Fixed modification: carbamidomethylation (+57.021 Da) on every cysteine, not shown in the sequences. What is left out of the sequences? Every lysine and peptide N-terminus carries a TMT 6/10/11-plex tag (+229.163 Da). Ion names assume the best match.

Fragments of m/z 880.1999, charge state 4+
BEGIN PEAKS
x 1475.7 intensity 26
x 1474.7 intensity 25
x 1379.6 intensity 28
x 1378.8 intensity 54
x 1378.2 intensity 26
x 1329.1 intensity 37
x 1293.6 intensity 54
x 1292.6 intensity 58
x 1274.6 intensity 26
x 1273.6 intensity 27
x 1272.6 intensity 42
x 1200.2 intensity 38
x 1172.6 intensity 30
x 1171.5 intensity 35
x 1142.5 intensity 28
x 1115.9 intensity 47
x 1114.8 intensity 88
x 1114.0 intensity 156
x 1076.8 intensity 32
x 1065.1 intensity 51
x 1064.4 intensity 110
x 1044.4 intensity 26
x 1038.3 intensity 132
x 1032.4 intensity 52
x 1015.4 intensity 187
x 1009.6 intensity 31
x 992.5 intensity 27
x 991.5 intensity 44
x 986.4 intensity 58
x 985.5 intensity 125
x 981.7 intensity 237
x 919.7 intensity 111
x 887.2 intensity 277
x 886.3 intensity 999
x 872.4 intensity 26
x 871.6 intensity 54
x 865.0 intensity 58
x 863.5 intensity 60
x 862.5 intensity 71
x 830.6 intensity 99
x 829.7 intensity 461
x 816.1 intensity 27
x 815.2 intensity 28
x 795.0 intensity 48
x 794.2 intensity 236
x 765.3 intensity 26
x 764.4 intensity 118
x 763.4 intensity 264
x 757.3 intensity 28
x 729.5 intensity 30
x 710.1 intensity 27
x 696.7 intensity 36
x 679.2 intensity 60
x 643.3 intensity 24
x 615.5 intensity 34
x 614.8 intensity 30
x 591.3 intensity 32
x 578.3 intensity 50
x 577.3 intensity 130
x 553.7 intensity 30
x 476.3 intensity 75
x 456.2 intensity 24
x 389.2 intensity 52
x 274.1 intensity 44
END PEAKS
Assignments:
| m/z | ion |
|---|---|
| 886.3 | b12(2+) |
| 829.7 | b11(2+) |
| 763.4 | y6 |
| 794.2 | b10(2+) |
| 1114.0 | b16(2+) |
| 577.3 | y5 |
| 764.4 | y6 M+1 |
| 1064.4 | b15(2+) |
| 476.3 | y4 |
| 862.5 | y7 |
| 1292.6 | y11 |
| 1293.6 | y11 M+1 |
| 389.2 | y3 |
| 578.3 | y5 M+1 |
| 274.1 | y2 |
| 991.5 | y8 |
| 614.8 | b7(2+) |
| 729.5 | b9(2+) |
| 992.5 | y8 M+1 |
| 1378.2 | b21(2+) |
| 643.3 | b4 |
Suggested sequence: ALNDLKDQTEAIPCVVGDEEVWTSDVR
Reliability: high, 99%
Next best: none
Error: -3.0 ppm
Backbone bonds with an ion: 15 of 26
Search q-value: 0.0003
Observed mass: 3516.770 Da

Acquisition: Source organism: Rattus norvegicus. Experimental condition: strain: Han Wistar (RjHan:WI); time: 12 weeks on diet; diet: CDAA and CSAA animals mixed in one TMT plex. Digestion protease: trypsin. Instrument used: Orbitrap Fusion Lumos. Fragmentation used: CID. Fragment masses are of low resolution, good to about 0.5 m/z.